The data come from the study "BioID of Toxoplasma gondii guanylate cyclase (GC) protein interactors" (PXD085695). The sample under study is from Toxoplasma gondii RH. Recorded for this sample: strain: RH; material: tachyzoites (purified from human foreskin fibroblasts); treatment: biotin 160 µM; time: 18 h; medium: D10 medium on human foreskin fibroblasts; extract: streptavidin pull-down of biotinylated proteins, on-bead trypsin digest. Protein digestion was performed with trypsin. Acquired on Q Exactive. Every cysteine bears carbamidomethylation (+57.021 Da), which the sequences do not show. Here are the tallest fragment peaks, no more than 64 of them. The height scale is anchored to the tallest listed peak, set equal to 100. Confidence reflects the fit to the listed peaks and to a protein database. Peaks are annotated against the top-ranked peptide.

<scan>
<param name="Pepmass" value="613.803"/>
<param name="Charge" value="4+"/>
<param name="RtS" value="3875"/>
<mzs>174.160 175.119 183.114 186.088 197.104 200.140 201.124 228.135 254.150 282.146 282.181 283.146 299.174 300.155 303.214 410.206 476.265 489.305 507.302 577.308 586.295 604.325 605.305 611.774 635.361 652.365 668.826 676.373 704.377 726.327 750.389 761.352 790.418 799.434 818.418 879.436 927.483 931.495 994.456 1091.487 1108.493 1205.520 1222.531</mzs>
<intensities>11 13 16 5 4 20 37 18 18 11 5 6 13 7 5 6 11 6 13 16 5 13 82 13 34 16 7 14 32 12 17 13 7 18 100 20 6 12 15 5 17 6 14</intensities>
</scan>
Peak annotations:
y2 303.214
y4 507.302
y5 635.361
y6 750.389
y7 879.436
y8 994.456
y9 1108.493
y10 1222.531
y10++ 611.774
y13++ 761.352
b4 476.265
b5 605.305
b6 704.377
b7 818.418
b8 931.495
y9-NH3 1091.487
y10-NH3 1205.520
b2-NH3 197.104
a5 577.308
a6 676.373
a7 790.418
int(QG) 186.088
int(NL-CO) 200.140
int(NL) 228.135
int(NLA) 299.174
int(LAD) 300.155
Peptide: GRVYEVNLADLNNDEDQGFRK [99%]
PTMs: none
Calculated mass: 2451.1779 Da
Share of listed intensity explained: 71%
Species: Toxoplasma gondii
Order not fixed by the main ion series: G1-Y4, A9-L11, G18-F19, R20-K21